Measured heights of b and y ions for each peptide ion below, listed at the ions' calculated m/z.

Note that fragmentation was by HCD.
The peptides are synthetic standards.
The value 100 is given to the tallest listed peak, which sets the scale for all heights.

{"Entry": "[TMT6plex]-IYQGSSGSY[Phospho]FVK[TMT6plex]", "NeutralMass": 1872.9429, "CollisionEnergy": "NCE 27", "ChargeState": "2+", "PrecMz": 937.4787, "ions": [[343.254,89,"b1"],[376.276,100,"y1"],[475.344,15,"y2"],[506.318,50,"b2"],[622.413,15,"y3"],[634.376,52,"b3"],[691.398,16,"b4"],[766.355,5,"y11²⁺"],[778.430,19,"b5"],[865.462,27,"b6"],[922.483,13,"b7"],[952.474,6,"y5"],[1009.515,29,"b8"],[1096.528,16,"y7"],[1183.560,7,"y8"],[1240.581,26,"y9"],[1399.613,6,"b10"],[1498.682,14,"b11"],[1531.703,22,"y11"]]}

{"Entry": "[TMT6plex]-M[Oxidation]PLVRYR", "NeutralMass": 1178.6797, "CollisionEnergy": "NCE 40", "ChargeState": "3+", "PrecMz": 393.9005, "ions": [[175.119,100,"y1"],[247.645,5,"y3²⁺"],[297.180,8,"y4²⁺"],[338.182,47,"y2"],[353.722,6,"y5²⁺"],[377.206,37,"b1"],[402.248,96,"y6²⁺"],[494.283,6,"y3"],[593.352,7,"y4"],[706.436,4,"y5"],[803.489,11,"y6"]]}

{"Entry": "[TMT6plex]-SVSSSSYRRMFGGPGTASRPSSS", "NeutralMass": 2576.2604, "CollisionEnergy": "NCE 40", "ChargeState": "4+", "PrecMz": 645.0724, "ions": [[106.050,20,"y1"],[193.082,16,"y2"],[317.202,30,"b1"],[377.167,43,"y4"],[413.893,16,"b9³⁺"],[416.271,36,"b2"],[473.733,18,"y10²⁺"],[503.303,34,"b3"],[533.268,11,"y5"],[544.610,16,"b13³⁺"],[590.335,27,"b4"],[595.968,27,"b15³⁺"],[620.300,100,"y6"],[629.651,25,"b16³⁺"],[634.308,14,"y18³⁺"],[653.330,20,"b17³⁺"],[682.341,32,"b18³⁺"],[691.337,82,"y7"],[692.329,34,"y20³⁺"],[734.374,14,"b19³⁺"],[764.399,18,"b6"],[792.385,55,"y8"],[849.406,95,"y9"],[927.462,11,"b7"],[946.459,20,"y10"],[1003.480,11,"y11"],[1023.007,14,"b18²⁺"],[1060.502,14,"y12"]]}

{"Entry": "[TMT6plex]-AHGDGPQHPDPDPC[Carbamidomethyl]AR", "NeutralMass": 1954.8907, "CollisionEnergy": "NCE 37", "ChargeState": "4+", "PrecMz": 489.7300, "ions": [[175.119,6,"y1"],[219.637,21,"b2²⁺"],[246.156,2,"y2"],[248.147,4,"b3²⁺"],[252.123,5,"y4²⁺"],[301.207,14,"b1"],[305.661,16,"b4²⁺"],[334.172,13,"b5²⁺"],[343.840,2,"b8³⁺"],[358.163,6,"y6²⁺"],[382.698,15,"b6²⁺"],[406.187,5,"y3"],[414.534,11,"b10³⁺"],[438.266,7,"b2"],[446.727,15,"b7²⁺"],[464.203,1,"y8²⁺"],[485.227,2,"b12³⁺"],[495.288,2,"b3"],[503.239,100,"y4"],[515.257,5,"b8²⁺"],[610.315,14,"b4"],[618.266,4,"y5"],[621.297,3,"b10²⁺"],[667.336,12,"b5"],[715.319,30,"y6"],[727.337,2,"b12²⁺"],[764.389,1,"b6"],[830.346,3,"y7"],[892.447,18,"b7"],[927.399,5,"y8"]]}

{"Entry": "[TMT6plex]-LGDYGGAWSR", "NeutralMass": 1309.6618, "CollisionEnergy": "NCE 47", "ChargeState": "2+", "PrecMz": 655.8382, "ions": [[175.119,85,"y1"],[262.151,21,"y2"],[343.254,28,"b1"],[400.276,14,"b2"],[448.230,8,"y3"],[515.303,100,"b3"],[519.267,5,"y4"],[576.289,5,"y5"],[633.310,9,"y6"],[678.366,10,"b4"],[735.387,21,"b5"],[792.409,46,"b6"],[796.374,52,"y7"],[863.446,7,"b7"],[968.422,5,"y9"],[1136.557,3,"b9"]]}

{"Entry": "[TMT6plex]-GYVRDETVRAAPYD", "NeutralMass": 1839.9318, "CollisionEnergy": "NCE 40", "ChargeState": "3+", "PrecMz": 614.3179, "ions": [[134.045,25,"y1"],[287.192,22,"b1"],[297.108,60,"y2"],[353.216,22,"b4²⁺"],[394.161,85,"y3"],[410.729,58,"b5²⁺"],[450.255,100,"b2"],[465.198,12,"y4"],[475.251,35,"b6²⁺"],[525.775,55,"b7²⁺"],[549.323,55,"b3"],[575.309,45,"b8²⁺"],[791.405,15,"y7"],[892.452,40,"y8"],[1021.495,25,"y9"],[1136.522,30,"y10"]]}

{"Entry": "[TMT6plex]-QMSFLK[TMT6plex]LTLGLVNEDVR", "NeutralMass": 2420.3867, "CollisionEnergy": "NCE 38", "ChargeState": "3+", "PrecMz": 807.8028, "ions": [[120.081,3,"imm. F"],[175.119,24,"y1"],[274.187,100,"y2"],[358.229,20,"b1"],[389.214,5,"y3"],[489.269,9,"b2"],[518.257,1,"y4"],[576.301,8,"b3"],[597.359,17,"b6²⁺"],[632.300,3,"y5"],[653.901,10,"b7²⁺"],[704.425,14,"b8²⁺"],[723.370,10,"b4"],[731.368,3,"y6"],[760.967,7,"b9²⁺"],[789.478,23,"b10²⁺"],[793.477,4,"y12²⁺"],[836.454,8,"b5"],[844.452,2,"y7"],[846.020,13,"b11²⁺"],[850.019,1,"y13²⁺"],[895.554,4,"b12²⁺"],[901.474,11,"y8"],[952.576,2,"b13²⁺"],[967.070,2,"y15²⁺"],[1014.558,9,"y9"],[1017.097,1,"b14²⁺"],[1032.590,4,"y16²⁺"],[1074.611,10,"b15²⁺"],[1115.605,10,"y10"],[1124.145,2,"b16²⁺"],[1193.712,2,"b6"],[1228.690,8,"y11"],[1585.948,1,"y12"]]}

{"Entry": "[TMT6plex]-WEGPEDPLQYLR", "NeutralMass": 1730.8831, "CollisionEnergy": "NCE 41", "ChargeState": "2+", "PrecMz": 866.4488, "ions": [[175.119,20,"y1"],[288.203,3,"y2"],[416.250,16,"b1"],[451.266,4,"y3"],[545.292,20,"b2"],[579.325,2,"y4"],[602.314,11,"b3"],[789.462,100,"y6"],[828.409,6,"b5"],[904.489,2,"y7"],[943.436,32,"b6"],[1040.489,2,"b7"],[1130.584,2,"y9"],[1153.573,3,"b8"],[1187.605,5,"y10"],[1316.648,2,"y11"]]}

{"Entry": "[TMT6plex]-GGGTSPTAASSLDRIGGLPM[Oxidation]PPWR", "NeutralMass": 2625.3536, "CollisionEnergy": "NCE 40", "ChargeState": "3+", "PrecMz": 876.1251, "ions": [[175.119,83,"y1"],[287.192,21,"b1"],[344.213,22,"b2"],[361.198,3,"y2"],[401.235,11,"b3"],[458.251,11,"y3"],[502.282,34,"b4"],[555.304,70,"y4"],[589.314,100,"b5"],[648.356,16,"y11²⁺"],[744.386,29,"b14²⁺"],[787.415,50,"b7"],[799.392,10,"y6"],[800.928,5,"b15²⁺"],[829.439,6,"b16²⁺"],[849.443,19,"y15²⁺"],[857.950,41,"b17²⁺"],[858.452,63,"b8"],[914.492,61,"b18²⁺"],[929.489,35,"b9"],[963.018,31,"b19²⁺"],[969.497,9,"y8"],[1016.521,16,"b10"],[1026.519,13,"y9"],[1036.536,10,"b20²⁺"],[1103.553,12,"b11"],[1139.603,6,"y10"],[1331.664,28,"b13"]]}

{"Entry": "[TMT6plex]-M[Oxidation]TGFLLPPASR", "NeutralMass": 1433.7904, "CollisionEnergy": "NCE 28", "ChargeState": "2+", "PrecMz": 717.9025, "ions": [[175.119,44,"y1"],[262.151,9,"y2"],[377.206,33,"b1"],[430.241,10,"y4"],[478.253,13,"b2"],[527.294,100,"y5"],[535.275,7,"b3"],[640.378,25,"y6"],[682.343,17,"b4"],[753.462,17,"y7"],[795.427,24,"b5"],[900.530,6,"y8"],[908.511,59,"b6"],[957.552,41,"y9"],[1058.599,31,"y10"]]}